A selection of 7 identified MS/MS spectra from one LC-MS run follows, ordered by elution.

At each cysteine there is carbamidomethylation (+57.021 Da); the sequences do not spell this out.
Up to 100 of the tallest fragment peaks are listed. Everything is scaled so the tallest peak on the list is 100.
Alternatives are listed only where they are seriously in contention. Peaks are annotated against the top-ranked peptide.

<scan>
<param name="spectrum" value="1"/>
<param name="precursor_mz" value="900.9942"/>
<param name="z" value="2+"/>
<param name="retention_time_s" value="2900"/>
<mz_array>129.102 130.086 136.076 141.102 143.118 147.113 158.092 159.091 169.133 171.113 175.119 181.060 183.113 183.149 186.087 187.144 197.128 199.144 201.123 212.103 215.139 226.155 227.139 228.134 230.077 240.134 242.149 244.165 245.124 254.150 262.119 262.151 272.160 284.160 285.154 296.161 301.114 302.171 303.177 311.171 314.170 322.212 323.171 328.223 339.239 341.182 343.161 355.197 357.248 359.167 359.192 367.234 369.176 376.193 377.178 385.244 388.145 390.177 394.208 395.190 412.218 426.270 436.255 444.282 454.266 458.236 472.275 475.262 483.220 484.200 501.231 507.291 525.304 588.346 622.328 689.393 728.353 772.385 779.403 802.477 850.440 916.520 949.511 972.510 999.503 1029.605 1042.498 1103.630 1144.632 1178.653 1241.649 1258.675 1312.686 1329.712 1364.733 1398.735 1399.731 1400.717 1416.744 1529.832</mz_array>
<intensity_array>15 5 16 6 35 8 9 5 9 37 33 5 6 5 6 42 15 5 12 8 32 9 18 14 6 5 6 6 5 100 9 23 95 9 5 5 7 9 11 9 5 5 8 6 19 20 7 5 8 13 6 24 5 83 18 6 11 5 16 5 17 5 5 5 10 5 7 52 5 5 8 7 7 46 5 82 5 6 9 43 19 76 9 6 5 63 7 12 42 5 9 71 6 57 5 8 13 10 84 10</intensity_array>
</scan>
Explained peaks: y1 +R = 175.119 | y2 +S = 262.151 | y3 +N = 376.193 | y4 +V = 475.262 | y5 +L = 588.346 | y6 +T = 689.393 | y7 +L = 802.477 | y8 +N = 916.520 | y9 +L = 1029.605 | y10 +D = 1144.632 | y11 +N = 1258.675 | y12 +A = 1329.712 | y13 +S = 1416.744 | y14 +L = 1529.832 | b2 +GL = 171.113 | b3 +T = 272.160 | b4 +L = 385.244 | b5 +S = 472.275 | b8 +AND = 772.385 | b10 +LN = 999.503 | y1-NH3 = 158.092 | y2-NH3 = 245.124 | y3-NH3 = 359.167 | y4-NH3 = 458.236 | y11-NH3 = 1241.649 | y12-NH3 = 1312.686 | y13-H2O = 1398.735 | b3-H2O = 254.150 | b4-H2O = 367.234 | b5-H2O = 454.266 | b6-H2O = 525.304 | a2 = 143.118 | a3 = 244.165 | a4 = 357.248 | a5 = 444.282 | int LS-H2O = 183.113 | int AN = 186.087 | int LT-CO = 187.144 | int LT-H2O = 197.128 | int LS = 201.123 | int LT = 215.139 | int LN = 228.134 | int ND = 230.077 | int TLS-H2O = 284.160 | int AND = 301.114 | int TLS = 302.171 | int LTL = 328.223 | int NDL = 343.161 | int SAND = 388.145 | y13-H2O isotope = 1399.731
Best candidate: GLTLSANDLNLTLVNSR - 99%
Molecular formula: C76H133N23O27
Precursor error: -0.2 ppm
Matched intensity: 76%

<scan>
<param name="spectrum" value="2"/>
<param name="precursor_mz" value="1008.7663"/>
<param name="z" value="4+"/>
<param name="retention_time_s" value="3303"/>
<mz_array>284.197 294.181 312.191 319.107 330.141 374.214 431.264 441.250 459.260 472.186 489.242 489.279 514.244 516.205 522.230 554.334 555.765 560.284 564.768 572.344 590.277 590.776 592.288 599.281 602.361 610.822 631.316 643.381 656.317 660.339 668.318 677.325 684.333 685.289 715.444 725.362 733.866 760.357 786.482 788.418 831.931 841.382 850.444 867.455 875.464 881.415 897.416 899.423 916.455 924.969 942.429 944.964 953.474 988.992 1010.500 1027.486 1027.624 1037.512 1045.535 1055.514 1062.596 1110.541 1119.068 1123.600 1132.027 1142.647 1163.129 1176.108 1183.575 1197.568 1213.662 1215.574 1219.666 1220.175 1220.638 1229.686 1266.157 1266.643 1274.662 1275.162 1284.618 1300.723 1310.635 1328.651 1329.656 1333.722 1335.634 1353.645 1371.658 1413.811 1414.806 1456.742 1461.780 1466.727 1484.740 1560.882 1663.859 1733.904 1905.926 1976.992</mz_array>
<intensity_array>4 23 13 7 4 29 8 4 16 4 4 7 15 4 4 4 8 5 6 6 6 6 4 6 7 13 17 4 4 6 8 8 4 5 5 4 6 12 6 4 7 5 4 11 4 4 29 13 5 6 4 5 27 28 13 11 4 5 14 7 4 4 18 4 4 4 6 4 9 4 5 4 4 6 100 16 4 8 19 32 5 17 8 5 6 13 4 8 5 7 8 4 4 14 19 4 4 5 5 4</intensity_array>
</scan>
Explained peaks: y3 +QAR = 374.214 | y4 +D = 489.242 | y5 +A = 560.284 | y6 +A = 631.316 | y7 +E = 760.357 | y8 +H = 897.416 | y9 +L = 1010.500 | y11 +PL = 1220.638 | y11 2+ = 610.822 | y12 +L = 1333.722 | y13 +Q = 1461.780 | y14 2+ +N = 788.418 | y15 2+ +S = 831.931 | y16 +A = 1733.904 | y16 2+ = 867.455 | y17 2+ +D = 924.969 | y18 +G = 1905.926 | y18 2+ = 953.474 | y19 +A = 1976.992 | y19 2+ = 988.992 | y20 2+ +I = 1045.535 | y21 2+ +F = 1119.068 | y24 2+ +PTI = 1274.662 | b8 = 841.382 | b9 +T = 942.429 | b10 +L = 1055.514 | b11 +Q = 1183.575 | b11 2+ = 592.288 | b12 +T = 1284.618 | b13 +S = 1371.658 | b14 +L = 1484.740 | y17-NH3 2+ = 916.455 | y18-NH3 2+ = 944.964 | y24-NH3 2+ = 1266.157 | b10-H2O = 1037.512 | b13-H2O = 1353.645 | b13-H2O 2+ = 677.325 | b14-H2O = 1466.727 | b14-H2O 2+ = 733.866 | a14 = 1456.742 | int LPT-H2O = 294.181 | int LPT = 312.191 | int SNQ = 330.141 | int PTIF = 459.260 | int PTADH = 522.230 | int PTIFI = 572.344 | int PTIFIA = 643.381 | int PTADHY = 685.289 | y24 2+ isotope = 1275.162
Best candidate: GVPTADHYTLQTSLPTIFIAGDASNQLPLLHEAADQAR - 99%
Molecular formula: C178H279N49O58
Precursor error: -0.7 ppm
Matched intensity: 66%
Probable co-eluting peptide: GVGENFLASDQLALLNVTR/2 at m/z 1009.04, with y4 = 489.279 | y5 = 602.361 | y6 = 715.444 | y7 = 786.482 | y9 = 1027.624 | y10 = 1142.647 | y11 = 1229.686 | y12 = 1300.723 | y13 = 1413.811 | y14 = 1560.882

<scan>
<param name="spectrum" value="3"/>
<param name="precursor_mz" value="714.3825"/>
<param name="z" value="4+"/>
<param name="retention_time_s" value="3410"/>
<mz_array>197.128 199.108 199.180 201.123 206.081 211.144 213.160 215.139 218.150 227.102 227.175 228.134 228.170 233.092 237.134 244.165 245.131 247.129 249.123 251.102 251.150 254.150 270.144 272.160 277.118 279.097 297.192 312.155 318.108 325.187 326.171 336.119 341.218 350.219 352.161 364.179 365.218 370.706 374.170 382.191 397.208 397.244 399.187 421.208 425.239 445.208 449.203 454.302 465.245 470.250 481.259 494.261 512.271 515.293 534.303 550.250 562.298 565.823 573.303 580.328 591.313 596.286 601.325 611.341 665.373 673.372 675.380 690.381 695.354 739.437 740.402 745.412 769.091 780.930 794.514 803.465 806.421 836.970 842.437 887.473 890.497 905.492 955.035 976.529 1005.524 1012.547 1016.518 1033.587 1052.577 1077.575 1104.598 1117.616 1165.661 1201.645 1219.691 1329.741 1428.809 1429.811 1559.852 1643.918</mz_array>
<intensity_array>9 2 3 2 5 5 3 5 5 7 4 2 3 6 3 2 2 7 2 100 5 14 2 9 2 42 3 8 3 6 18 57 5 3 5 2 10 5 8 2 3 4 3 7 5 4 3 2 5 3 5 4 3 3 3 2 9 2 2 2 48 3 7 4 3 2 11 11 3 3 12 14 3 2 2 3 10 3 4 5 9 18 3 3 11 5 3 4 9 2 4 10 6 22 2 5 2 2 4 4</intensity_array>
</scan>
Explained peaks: y2 +AK = 218.150 | y3 +F = 365.218 | y4 +E = 494.261 | y5 +P = 591.313 | y6 +V = 690.381 | y7 +I = 803.465 | y8 +S = 890.497 | y9 +D = 1005.524 | y10 +V = 1104.598 | y11 +P = 1201.645 | y11 2+ = 601.325 | y12 +K = 1329.741 | y12 2+ = 665.373 | y13 +V = 1428.809 | y14 +M = 1559.852 | y15 2+ +L = 836.970 | y16 2+ +H = 905.492 | y17 2+ +V = 955.035 | y18 2+ +D = 1012.547 | y20 2+ +PI = 1117.616 | y20 3+ = 745.412 | y21 3+ +A = 769.091 | b2 +DY = 279.097 | b3 +G = 336.119 | b4 +I = 449.203 | b5 +T = 550.250 | y2-NH3 = 201.123 | y5-H2O = 573.303 | b3-H2O = 318.108 | a2 = 251.102 | a4 = 421.208 | int PV = 197.128 | int PE-CO = 199.108 | int PI = 211.144 | int IV = 213.160 | int IT = 215.139 | int PE = 227.102 | int VK = 228.170 | int VH = 237.134 | int LM = 245.131 | int EF-CO = 249.123 | int HL = 251.150 | int GIT-H2O = 254.150 | int TAP = 270.144 | int GIT = 272.160 | int EF = 277.118 | int PVD = 312.155 | int PID = 326.171 | int VHL = 350.219 | int DVH = 352.161 | int PEF = 374.170 | int HLM = 382.191 | int APID = 397.208 | int SIVP = 397.244 | int PVDS = 399.187 | int PIDV = 425.239 | int PEFA = 445.208 | int IDVH = 465.245 | int VHLM = 481.259 | int PVDSI = 512.271 | int PIDVH = 562.298 | int PVDSIV = 611.341 | int PIDVHL = 675.380 | y13 isotope = 1429.811
Best candidate: DYGITAPIDVHLMVKPVDSIVPEFAK - 99%
Molecular formula: C132H208N30O38S
Precursor error: +0.8 ppm
Matched intensity: 80%

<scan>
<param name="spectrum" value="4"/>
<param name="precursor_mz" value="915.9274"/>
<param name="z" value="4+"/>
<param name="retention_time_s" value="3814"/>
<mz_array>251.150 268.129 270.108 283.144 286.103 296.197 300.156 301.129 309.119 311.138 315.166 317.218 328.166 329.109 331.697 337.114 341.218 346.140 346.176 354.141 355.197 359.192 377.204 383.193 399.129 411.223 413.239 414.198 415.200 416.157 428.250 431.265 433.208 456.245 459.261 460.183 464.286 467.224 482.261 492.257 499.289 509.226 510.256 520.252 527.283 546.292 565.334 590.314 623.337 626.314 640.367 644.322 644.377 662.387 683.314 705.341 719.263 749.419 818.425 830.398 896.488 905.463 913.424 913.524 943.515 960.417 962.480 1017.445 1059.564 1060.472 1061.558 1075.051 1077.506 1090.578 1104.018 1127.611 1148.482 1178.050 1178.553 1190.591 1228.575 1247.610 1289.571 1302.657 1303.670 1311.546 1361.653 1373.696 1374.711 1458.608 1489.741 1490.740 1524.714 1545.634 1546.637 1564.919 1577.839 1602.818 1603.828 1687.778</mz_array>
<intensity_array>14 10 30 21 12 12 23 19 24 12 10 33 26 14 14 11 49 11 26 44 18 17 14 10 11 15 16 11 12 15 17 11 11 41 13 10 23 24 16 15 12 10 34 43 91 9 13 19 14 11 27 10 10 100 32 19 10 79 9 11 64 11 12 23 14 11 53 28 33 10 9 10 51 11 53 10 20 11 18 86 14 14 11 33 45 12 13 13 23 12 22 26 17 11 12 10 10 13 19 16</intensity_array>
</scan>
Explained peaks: y3 +IGK = 317.218 | y4 +F = 464.286 | y5 +T = 565.334 | y6 +P = 662.387 | y6 2+ = 331.697 | y7 +S = 749.419 | y8 +F = 896.488 | y10 +MY = 1190.591 | y11 +G = 1247.610 | y12 +N = 1361.653 | y13 +Y = 1524.714 | y14 +Y = 1687.778 | y19 2+ = 1104.018 | b3 +LNI = 341.218 | b4 +S = 428.250 | b6 +SE = 644.322 | b7 +W = 830.398 | y6-H2O = 644.377 | b4-NH3 = 411.223 | b6-H2O = 626.314 | b11-H2O = 1289.571 | b18-NH3 2+ = 1060.472 | int PGD = 270.108 | int NIS = 315.166 | int TFP-H2O = 328.166 | int TFP = 346.176 | int PGDI = 383.193 | int WND = 416.157 | int FSPT = 433.208 | int PTFI = 459.261 | int PGDIH = 520.252 | int PGDIHY = 683.314
Best candidate: LNISSEWNDFTFPGDIHYYNGMYFSPTFIGK - 99%
Molecular formula: C173H234N38O49S
Precursor error: +2.7 ppm
Matched intensity: 41%

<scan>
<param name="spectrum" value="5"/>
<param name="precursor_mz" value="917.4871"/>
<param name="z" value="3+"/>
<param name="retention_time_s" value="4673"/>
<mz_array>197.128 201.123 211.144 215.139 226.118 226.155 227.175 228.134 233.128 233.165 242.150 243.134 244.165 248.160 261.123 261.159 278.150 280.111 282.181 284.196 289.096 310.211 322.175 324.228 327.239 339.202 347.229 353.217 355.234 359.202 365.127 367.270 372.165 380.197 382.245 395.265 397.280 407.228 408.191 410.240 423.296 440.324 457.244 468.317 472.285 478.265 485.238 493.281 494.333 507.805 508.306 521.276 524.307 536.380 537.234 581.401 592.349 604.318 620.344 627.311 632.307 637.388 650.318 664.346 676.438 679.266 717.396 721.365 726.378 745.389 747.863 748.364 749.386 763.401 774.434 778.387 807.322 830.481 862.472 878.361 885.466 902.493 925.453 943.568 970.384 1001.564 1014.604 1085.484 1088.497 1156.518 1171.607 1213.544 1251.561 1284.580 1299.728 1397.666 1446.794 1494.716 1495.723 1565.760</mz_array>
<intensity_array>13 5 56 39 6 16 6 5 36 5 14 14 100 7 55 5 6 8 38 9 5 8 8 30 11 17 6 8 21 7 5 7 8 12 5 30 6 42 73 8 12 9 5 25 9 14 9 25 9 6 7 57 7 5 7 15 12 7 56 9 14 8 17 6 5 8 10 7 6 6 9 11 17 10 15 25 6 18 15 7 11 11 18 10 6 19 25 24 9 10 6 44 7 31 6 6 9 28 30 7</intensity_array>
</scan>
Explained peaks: y2 +PK = 244.165 | y3 +Y = 407.228 | y4 +A = 478.265 | y5 +W = 664.346 | y6 +G = 721.365 | y7 +G = 778.387 | y8 +F = 925.453 | y9 +C = 1085.484 | y10 +A = 1156.518 | y11 +G = 1213.544 | y12 +A = 1284.580 | y13 +I = 1397.666 | y14 +P = 1494.716 | y14 2+ = 747.863 | y15 +A = 1565.760 | b2 +EI = 243.134 | b5 +PYF = 650.318 | b6 +I = 763.401 | b7 +V = 862.472 | y2-H2O = 226.155 | b3-H2O = 322.175 | b4-H2O = 485.238 | b5-H2O = 632.307 | b6-H2O = 745.389 | a2 = 215.139 | int LAP = 282.181 | int GAC = 289.096 | int IVP = 310.211 | int PIL = 324.228 | int PIAG = 339.202 | int APIA = 353.217 | int CFG = 365.127 | int GGWA = 372.165 | int PILA = 395.265 | int PYF = 408.191 | int PIAGA = 410.240 | int IVPI = 423.296 | int IPYF = 521.276 | int PYFIV = 620.344 | int PYFIVP = 717.396 | y14 2+ isotope = 748.364 | y14 isotope = 1495.723
Best candidate: EIPYFIVPILAPIAGACFGGWAYPK - 99%
Molecular formula: C136H196N28O31S
Precursor error: +1.9 ppm
Matched intensity: 58%
Probable co-eluting peptide: AIGILLPSLSNQVFANLVQGIEQVTK/3 at m/z 918.19, with b3 = 242.150 | y2 = 248.160 | y3 = 347.229 | b4 = 355.234 | b5 = 468.317 | b6 = 581.401 | y7 = 774.434 | y8 = 902.493 | y9 = 1001.564 | y12 = 1299.728 | y13 = 1446.794

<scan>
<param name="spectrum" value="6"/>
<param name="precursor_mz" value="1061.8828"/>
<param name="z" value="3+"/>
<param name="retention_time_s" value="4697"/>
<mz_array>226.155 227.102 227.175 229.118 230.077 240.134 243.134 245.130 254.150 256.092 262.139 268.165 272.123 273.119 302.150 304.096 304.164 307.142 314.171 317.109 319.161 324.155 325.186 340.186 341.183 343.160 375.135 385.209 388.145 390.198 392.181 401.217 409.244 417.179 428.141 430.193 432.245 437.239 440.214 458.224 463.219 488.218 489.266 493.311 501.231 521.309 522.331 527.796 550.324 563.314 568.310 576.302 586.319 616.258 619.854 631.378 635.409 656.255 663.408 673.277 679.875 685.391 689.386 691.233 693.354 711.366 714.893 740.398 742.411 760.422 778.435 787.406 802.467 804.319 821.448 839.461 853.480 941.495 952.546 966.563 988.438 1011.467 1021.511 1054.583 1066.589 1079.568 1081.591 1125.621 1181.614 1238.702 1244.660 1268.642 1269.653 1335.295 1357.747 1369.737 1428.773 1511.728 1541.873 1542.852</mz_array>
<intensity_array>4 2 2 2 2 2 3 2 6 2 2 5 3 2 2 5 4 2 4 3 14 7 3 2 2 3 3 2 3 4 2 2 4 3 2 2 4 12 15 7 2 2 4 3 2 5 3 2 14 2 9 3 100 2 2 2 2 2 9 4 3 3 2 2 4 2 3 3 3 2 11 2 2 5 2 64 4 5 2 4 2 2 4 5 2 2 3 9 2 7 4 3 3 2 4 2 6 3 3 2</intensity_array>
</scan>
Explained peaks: y2 +DK = 262.139 | y3 +G = 319.161 | y4 +I = 432.245 | y5 +G = 489.266 | y6 +P = 586.319 | y7 +V = 685.391 | y8 +G = 742.411 | y9 +P = 839.461 | y10 +I = 952.546 | y11 +N = 1066.589 | y12 +D = 1181.614 | y13 +S = 1268.642 | y16 +GDA = 1511.728 | b3 +FGV = 304.164 | b4 +P = 401.217 | b7 +PEL = 740.398 | b8 +I = 853.480 | b9 +I = 966.563 | b10 +D = 1081.591 | b11 +Y = 1244.660 | b12 +L = 1357.747 | b13 +A = 1428.773 | y6-H2O = 568.310 | y9-H2O = 821.448 | int PE = 227.102 | int LI = 227.175 | int ID = 229.118 | int DN = 230.077 | int EL = 243.134 | int LM = 245.130 | int GVP = 254.150 | int IPG = 268.165 | int MGD = 304.096 | int SDN = 317.109 | int PPE = 324.155 | int NIP = 325.186 | int PEL = 340.186 | int DNI = 343.160 | int MGDA = 375.135 | int ASDN = 388.145 | int IDY = 392.181 | int LMGD = 417.179 | int SDNI = 430.193 | int PPEL = 437.239 | int DNIP = 440.214 | int DYLA = 463.219 | int PGVPGI = 521.309 | int PPELI = 550.324 | int PPELII = 663.408 | y13 isotope = 1269.653
Best candidate: FGVPPELIIDYLALMGDASDNIPGVPGIGDK - 99%
Molecular formula: C145H227N33O45S
Precursor error: +1.8 ppm
Matched intensity: 71%

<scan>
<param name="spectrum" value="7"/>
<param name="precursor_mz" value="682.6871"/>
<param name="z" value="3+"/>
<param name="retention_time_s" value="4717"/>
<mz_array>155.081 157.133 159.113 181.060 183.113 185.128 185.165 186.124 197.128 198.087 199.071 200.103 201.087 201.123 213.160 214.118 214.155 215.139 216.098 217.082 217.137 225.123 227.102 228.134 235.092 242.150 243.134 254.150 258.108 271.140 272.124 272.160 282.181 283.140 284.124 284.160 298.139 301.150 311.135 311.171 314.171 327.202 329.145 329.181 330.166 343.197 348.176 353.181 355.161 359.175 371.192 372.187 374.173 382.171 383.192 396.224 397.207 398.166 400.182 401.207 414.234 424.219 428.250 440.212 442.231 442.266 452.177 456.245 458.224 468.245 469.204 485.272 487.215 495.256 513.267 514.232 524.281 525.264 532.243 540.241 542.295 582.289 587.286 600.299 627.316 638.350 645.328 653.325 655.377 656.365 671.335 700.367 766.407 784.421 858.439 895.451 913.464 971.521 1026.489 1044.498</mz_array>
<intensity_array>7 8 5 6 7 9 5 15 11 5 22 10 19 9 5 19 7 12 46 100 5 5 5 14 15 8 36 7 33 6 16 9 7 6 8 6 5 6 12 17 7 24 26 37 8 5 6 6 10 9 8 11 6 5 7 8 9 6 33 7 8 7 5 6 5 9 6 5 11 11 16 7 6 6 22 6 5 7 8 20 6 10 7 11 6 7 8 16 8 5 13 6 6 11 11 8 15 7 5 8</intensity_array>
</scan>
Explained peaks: y2 +ES = 235.092 | y3 +I = 348.176 | b3 +GAE = 258.108 | b4 +A = 329.145 | b5 +A = 400.182 | b6 +L = 513.267 | b7 +S = 600.299 | b8 +A = 671.335 | b9 +L = 784.421 | b10 +E = 913.464 | b11 +M = 1044.498 | y2-H2O = 217.082 | y3-H2O = 330.166 | y4-H2O = 458.224 | b4-H2O = 311.135 | b5-H2O = 382.171 | b6-H2O = 495.256 | b7-H2O = 582.289 | b8-H2O = 653.325 | b9-H2O = 766.407 | b10-H2O = 895.451 | b11-H2O = 1026.489 | a4 = 301.150 | a5 = 372.187 | a6 = 485.272 | int ALS-H2O = 254.150 | int AEA = 272.124 | int ALS = 272.160 | int LSQ-H2O = 311.171 | int ALE = 314.171 | int INV = 327.202 | int LSQ = 329.181 | int AALS = 343.197 | int QIE-H2O = 353.181 | int MIN = 359.175 | int QIE = 371.192 | int LEM = 374.173 | int NVLS = 414.234 | int VLSQ = 428.250 | int LSQI = 442.266
Best candidate: GAEAALSALEMINVLSQIES - 99%
Molecular formula: C87H148N22O32S
Precursor error: +2.1 ppm
Matched intensity: 51%

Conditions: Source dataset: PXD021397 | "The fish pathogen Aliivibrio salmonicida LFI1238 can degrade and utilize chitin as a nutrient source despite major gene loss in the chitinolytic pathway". The sample analysed here came from Aliivibrio salmonicida LFI1238. Experimental condition: strain: LFI1238; medium: minimal medium with 1% beta-chitin as sole carbon source; time: mid-exponential phase. Peptides were produced with trypsin as the protease. The fragmentation method was HCD, and the measurements were made on Q Exactive.